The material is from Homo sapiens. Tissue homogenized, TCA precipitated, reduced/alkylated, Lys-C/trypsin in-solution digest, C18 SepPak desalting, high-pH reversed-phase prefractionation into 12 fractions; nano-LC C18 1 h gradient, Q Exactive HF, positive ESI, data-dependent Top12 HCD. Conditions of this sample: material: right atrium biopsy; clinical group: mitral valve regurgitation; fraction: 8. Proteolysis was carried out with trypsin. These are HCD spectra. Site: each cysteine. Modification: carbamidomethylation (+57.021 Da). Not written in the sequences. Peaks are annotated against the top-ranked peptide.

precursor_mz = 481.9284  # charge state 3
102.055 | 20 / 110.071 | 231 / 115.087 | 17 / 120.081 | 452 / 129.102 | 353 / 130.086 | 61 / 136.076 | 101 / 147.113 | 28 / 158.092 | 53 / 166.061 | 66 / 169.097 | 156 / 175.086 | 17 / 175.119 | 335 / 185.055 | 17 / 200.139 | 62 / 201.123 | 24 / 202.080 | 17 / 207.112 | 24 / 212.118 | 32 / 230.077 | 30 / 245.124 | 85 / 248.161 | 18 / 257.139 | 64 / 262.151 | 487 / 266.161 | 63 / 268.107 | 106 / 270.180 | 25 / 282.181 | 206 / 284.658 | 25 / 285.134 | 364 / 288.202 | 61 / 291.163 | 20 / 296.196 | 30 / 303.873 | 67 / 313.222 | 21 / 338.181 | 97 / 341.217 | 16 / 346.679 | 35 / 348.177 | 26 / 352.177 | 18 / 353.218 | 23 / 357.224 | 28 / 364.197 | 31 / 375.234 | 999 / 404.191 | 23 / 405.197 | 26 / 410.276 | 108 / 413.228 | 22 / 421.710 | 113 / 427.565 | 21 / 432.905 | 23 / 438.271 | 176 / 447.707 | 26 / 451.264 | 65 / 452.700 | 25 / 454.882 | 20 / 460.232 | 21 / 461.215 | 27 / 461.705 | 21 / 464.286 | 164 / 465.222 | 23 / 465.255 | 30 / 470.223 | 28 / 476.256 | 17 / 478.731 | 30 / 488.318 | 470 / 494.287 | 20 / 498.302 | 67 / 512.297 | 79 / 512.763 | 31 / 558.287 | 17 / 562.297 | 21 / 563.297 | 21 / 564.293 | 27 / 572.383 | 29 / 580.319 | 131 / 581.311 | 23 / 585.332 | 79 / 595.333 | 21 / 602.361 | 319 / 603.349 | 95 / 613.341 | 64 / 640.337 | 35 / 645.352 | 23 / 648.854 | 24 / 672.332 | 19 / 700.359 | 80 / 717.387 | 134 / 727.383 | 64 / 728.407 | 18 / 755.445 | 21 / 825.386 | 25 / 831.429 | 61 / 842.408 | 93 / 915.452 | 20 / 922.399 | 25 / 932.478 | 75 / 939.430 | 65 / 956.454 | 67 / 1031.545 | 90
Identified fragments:
- y1, 175.119
- y2, 262.151
- y3, 375.234
- y4, 488.318
- y5, 602.361
- y6, 717.387
- y7, 831.429
- y8, 932.478
- y9, 1031.545
- y10++, 580.319
- y11++, 648.854
- y11+++, 432.905
- b2, 285.134
- b3, 413.228
- b4, 512.297
- b5, 613.341
- b6, 727.383
- b6++, 364.197
- b7, 842.408
- b7++, 421.710
- b8, 956.454
- b8++, 478.731
- y1-NH3, 158.092
- y2-NH3, 245.124
- y3-H2O, 357.224
- y5-NH3, 585.332
- y6-NH3, 700.359
- y8-NH3, 915.452
- y11-NH3++, 640.337
- b4-H2O, 494.287
- b5-H2O, 595.333
- b7-NH3, 825.386
- b8-NH3, 939.430
- b8-NH3++, 470.223
- a2, 257.139
- precursor-NH3+++, 476.256
- VT internal, 201.123
- ND-CO internal, 202.080
- ND internal, 230.077
- HK internal, 266.161
- NLL internal, 341.217
- immonium H, 110.071
- immonium F, 120.081
Peptide candidates:
- FHKVTNDNLLSR (near certain)
Modified residues: none
Formula: C63H102N20O19
Precursor error: +0.2 ppm
Bond coverage: 11 of 11
Protein match: Titin (TTN, Q8WZ42)
Protein positions: 17690-17701
Precursor neutral mass: 1442.763 Da
Residues whose order the peaks leave open: none